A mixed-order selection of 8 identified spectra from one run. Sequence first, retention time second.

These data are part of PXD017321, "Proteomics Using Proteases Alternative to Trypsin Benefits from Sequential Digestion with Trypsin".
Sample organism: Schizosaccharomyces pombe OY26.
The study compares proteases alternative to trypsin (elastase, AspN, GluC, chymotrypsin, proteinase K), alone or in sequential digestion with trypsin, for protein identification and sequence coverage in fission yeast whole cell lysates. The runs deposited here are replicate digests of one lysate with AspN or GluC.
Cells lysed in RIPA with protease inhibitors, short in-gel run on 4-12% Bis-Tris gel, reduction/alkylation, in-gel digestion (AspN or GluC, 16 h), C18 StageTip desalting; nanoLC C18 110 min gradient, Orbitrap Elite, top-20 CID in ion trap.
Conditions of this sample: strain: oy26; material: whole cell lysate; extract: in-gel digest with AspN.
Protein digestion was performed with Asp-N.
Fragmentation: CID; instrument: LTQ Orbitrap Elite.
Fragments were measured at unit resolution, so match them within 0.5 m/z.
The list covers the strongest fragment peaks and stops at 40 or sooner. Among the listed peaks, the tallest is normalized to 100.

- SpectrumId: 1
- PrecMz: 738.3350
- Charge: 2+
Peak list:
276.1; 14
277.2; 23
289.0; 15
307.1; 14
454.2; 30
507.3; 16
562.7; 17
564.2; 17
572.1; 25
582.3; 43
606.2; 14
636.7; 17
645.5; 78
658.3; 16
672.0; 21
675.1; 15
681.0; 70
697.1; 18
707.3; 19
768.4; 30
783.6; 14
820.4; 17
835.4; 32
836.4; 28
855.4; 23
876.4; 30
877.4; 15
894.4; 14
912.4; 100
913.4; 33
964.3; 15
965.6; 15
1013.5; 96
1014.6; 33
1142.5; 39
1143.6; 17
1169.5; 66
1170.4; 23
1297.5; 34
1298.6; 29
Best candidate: DAFETGSWKFKC[+57.0215] [0.99]
Ions assigned: 289.0 -> y2-H2O, 307.1 -> y2, 454.2 -> y3, 507.3 -> y8^2+, 562.7 -> y9-H2O^2+, 564.2 -> b5, 582.3 -> y4, 645.5 -> y10^2+, 672.0 -> y11-H2O^2+, 681.0 -> y11^2+, 768.4 -> y5, 855.4 -> y6, 876.4 -> b8-H2O, 877.4 -> b8-H2O isotope, 894.4 -> b8 or y7-H2O, 912.4 -> y7, 913.4 -> y7 isotope, 1013.5 -> y8, 1014.6 -> y8 isotope, 1142.5 -> y9, 1143.6 -> y9 isotope, 1169.5 -> b10, 1170.4 -> b10 isotope, 1297.5 -> b11, 1298.6 -> b11 isotope
Elution time: 77.4 minutes

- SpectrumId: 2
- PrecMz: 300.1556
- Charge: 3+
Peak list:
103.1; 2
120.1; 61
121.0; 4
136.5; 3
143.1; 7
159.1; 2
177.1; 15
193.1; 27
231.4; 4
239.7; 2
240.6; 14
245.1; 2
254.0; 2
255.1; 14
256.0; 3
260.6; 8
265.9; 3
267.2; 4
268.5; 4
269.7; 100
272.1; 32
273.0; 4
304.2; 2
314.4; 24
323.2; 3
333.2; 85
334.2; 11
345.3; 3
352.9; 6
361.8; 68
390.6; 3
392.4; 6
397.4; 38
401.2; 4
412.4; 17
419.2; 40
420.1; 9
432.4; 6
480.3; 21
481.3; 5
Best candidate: DRFFRTG [0.99]
Ions assigned: 120.1 -> Imm-F, 159.1 -> y2-H2O, 177.1 -> y2, 240.6 -> y4^2+, 255.1 -> b2-NH3, 272.1 -> b2, 314.4 -> y5^2+, 333.2 -> y3, 361.8 -> b5^2+, 392.4 -> y6^2+, 401.2 -> b3-H2O, 412.4 -> b6^2+, 419.2 -> b3, 420.1 -> b3 isotope, 480.3 -> y4, 481.3 -> y4 isotope
Elution time: 46.2 minutes

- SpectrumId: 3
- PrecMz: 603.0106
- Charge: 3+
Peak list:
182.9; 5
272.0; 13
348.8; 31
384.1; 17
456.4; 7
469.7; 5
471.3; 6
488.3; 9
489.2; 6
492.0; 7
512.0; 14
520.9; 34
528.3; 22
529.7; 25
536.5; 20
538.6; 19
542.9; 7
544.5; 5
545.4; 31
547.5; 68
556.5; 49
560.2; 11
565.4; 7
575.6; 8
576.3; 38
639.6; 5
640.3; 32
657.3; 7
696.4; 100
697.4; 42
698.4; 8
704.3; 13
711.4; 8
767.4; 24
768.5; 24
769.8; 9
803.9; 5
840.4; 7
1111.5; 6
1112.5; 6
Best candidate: [+42.0106]-SAAEKKPASKAPAGKAPR [0.99]
Ions assigned: 182.9 -> b2-H2O, 272.0 -> b3 or y2, 348.8 -> y7^2+, 469.7 -> y14^3+, 471.3 -> y4, 492.0 -> y10^2+, 520.9 -> b10^2+, 528.3 -> y5, 536.5 -> y16^3+, 547.5 -> b11-H2O^2+, 556.5 -> b11^2+, 560.2 -> y17^3+, 576.3 -> y12^2+, 640.3 -> b13^2+ or y13^2+, 657.3 -> b6, 696.4 -> y7, 697.4 -> y7 isotope, 704.3 -> y14^2+, 767.4 -> y8, 768.5 -> y15^2+ or b16^2+, 803.9 -> y16^2+, 1111.5 -> b11
Elution time: 30.7 minutes

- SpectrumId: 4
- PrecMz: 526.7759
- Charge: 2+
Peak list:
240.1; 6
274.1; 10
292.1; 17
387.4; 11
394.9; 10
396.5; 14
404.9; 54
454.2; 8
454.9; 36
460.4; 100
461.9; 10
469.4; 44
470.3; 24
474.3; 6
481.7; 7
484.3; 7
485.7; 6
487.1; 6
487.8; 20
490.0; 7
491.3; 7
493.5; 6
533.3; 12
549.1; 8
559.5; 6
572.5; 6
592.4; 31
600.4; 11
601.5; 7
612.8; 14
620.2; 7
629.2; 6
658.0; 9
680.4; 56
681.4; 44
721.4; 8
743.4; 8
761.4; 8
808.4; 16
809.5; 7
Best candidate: DEKFKIC[+57.0215]L [0.99]
Ions assigned: 274.1 -> y2-H2O, 292.1 -> y2, 404.9 -> y6^2+, 469.4 -> y7^2+, 533.3 -> y4, 680.4 -> y5, 743.4 -> b6-H2O, 761.4 -> b6, 808.4 -> y6, 809.5 -> y6 isotope
Elution time: 74.5 minutes

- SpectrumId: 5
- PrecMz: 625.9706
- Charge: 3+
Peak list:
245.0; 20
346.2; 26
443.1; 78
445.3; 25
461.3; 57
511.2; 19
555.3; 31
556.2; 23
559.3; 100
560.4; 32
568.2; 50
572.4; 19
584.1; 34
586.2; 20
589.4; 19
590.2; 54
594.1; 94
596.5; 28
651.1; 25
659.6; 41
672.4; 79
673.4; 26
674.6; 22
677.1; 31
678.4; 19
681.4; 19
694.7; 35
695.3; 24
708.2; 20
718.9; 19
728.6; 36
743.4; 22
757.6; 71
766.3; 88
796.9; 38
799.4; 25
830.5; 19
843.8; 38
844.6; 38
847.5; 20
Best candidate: DGKANEIASC[+57.0215]SALNVRGN [0.99]
Ions assigned: 346.2 -> y3, 445.3 -> y4, 559.3 -> y5, 560.4 -> y5 isotope, 659.6 -> b13^2+, 672.4 -> y6, 673.4 -> y6 isotope, 743.4 -> y7, 766.3 -> b15^2+, 799.4 -> b8, 830.5 -> y8, 843.8 -> b16^2+
Elution time: 61.0 minutes

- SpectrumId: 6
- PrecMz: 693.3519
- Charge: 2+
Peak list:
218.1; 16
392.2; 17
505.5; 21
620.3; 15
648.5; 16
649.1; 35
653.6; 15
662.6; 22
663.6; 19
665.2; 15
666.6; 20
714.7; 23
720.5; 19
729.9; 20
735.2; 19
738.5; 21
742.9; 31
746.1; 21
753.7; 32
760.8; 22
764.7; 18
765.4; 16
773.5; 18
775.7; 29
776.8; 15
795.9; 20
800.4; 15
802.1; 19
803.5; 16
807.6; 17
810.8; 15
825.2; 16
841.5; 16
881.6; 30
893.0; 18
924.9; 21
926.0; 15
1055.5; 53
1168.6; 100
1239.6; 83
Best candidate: DEFLKSSTFIAQ [0.99]
Ions assigned: 218.1 -> y2, 392.2 -> b3, 505.5 -> b4, 648.5 -> y6-H2O, 666.6 -> y6, 720.5 -> b6, 753.7 -> y7, 807.6 -> b7, 881.6 -> y8, 1055.5 -> b9, 1168.6 -> b10, 1239.6 -> b11
Elution time: 92.3 minutes

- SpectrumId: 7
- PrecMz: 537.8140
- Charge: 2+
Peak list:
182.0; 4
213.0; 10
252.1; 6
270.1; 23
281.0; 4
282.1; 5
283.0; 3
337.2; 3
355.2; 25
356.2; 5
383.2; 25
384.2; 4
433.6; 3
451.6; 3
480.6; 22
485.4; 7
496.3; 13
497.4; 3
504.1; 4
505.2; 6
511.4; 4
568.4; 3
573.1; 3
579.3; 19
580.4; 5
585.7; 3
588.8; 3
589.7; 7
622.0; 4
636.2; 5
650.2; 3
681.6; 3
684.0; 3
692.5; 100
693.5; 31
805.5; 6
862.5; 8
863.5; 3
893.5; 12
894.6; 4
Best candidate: DPGIIKVGLY [0.99]
Ions assigned: 182.0 -> y1, 213.0 -> b2, 252.1 -> b3-H2O, 270.1 -> b3, 355.2 -> a4, 383.2 -> b4, 384.2 -> b4 isotope, 480.6 -> y9^2+, 496.3 -> b5, 497.4 -> b5 isotope, 579.3 -> y5, 580.4 -> y5 isotope, 692.5 -> y6, 693.5 -> y6 isotope, 805.5 -> y7, 862.5 -> y8, 863.5 -> y8 isotope, 893.5 -> b9, 894.6 -> b9 isotope
Elution time: 97.4 minutes

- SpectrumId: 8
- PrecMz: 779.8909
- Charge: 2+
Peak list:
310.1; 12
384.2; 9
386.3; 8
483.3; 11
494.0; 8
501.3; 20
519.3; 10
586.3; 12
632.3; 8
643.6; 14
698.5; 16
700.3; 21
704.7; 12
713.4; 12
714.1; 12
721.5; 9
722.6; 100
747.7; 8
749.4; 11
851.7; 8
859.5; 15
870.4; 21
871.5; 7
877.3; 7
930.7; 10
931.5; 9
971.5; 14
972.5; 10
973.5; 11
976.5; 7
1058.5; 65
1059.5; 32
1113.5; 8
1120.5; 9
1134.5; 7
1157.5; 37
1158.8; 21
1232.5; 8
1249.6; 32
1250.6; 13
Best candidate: DGTKVSTGINFEKY [0.99]
Ions assigned: 310.1 -> y2, 384.2 -> b4-H2O, 483.3 -> b5-H2O, 501.3 -> b5, 586.3 -> y4, 643.6 -> y11^2+, 700.3 -> y5, 713.4 -> y13-H2O^2+, 722.6 -> y13^2+, 859.5 -> b9, 870.4 -> y7, 871.5 -> y7 isotope, 971.5 -> y8, 972.5 -> y8 isotope, 973.5 -> b10, 1058.5 -> y9, 1059.5 -> y9 isotope, 1120.5 -> b11, 1157.5 -> y10, 1232.5 -> b12-NH3, 1249.6 -> b12, 1250.6 -> b12 isotope
Elution time: 68.7 minutes